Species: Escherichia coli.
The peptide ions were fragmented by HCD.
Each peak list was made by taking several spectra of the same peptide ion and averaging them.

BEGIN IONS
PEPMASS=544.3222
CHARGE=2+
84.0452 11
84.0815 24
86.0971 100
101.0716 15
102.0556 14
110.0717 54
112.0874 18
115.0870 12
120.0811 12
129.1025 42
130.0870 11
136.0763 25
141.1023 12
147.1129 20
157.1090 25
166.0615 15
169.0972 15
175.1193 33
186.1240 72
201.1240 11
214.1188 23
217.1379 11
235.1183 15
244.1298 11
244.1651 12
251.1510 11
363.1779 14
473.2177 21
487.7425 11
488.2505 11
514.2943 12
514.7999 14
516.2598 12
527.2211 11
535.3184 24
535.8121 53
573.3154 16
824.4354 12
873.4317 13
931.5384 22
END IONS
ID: RPFLLANTR
Match probability: 0.90
Modified residues: none
Formula: C49H82N16O12
Organism: Escherichia coli
What each peak is:
m/z 86.0971: immonium L/I
m/z 112.0874: immonium R-NH3
m/z 120.0811: immonium F
m/z 157.1090: y1-H2O
m/z 175.1193: y1
m/z 514.2943: b4
m/z 535.3184: parent-H2O 2+
m/z 535.8121: parent-NH3 2+
m/z 931.5384: y8